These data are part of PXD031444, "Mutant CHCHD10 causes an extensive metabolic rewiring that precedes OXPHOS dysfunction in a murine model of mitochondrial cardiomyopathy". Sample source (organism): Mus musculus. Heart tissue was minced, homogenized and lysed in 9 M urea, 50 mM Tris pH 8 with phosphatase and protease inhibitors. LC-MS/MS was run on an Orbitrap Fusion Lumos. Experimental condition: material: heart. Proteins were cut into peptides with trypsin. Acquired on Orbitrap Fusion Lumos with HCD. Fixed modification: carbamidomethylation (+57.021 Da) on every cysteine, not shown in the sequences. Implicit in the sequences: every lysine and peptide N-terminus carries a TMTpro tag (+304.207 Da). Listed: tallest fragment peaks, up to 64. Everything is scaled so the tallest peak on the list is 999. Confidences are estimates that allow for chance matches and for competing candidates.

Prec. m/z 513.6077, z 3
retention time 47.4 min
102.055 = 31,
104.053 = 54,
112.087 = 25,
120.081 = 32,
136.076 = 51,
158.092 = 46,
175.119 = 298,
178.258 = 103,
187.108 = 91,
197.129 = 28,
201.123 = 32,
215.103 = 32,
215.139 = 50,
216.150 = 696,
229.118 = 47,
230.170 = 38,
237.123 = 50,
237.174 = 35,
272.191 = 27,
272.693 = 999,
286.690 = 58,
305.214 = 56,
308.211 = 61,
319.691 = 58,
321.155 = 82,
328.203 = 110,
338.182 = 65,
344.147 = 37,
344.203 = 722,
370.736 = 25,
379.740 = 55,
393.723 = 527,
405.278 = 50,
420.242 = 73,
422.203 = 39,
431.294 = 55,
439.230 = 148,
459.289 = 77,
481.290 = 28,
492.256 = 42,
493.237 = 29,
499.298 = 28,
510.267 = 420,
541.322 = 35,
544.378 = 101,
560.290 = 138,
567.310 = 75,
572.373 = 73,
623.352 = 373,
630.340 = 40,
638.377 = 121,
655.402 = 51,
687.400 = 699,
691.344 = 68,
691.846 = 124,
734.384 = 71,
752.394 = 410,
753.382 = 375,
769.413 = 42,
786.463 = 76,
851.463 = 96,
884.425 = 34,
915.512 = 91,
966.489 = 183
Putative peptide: DFADMPNLRR, confident
PTMs: only the fixed ones
Elemental formula: C60[13C]7H108N18[15N]2O19S
Bond coverage: 5 of 9
From protein: Mimecan (Ogn, Q62000)
Residues: 138-147
Order not shown by the fragments: A3-D4, P6-R9
What each peak is: 104.053: M immonium; 112.087: R-NH3 immonium; 120.081: F immonium; 158.092: y1-NH3+; 175.119: y1+; 305.214: tag ion; 319.691: y5-NH3++; 328.203: y5++; 393.723: y6++; 420.242: b1+; 481.290: int(PNLR); 541.322: y4-NH3+; 560.290: y9++; 567.310: b2+; 638.377: y5-NH3+; 655.402: y5+; 769.413: y6-NH3+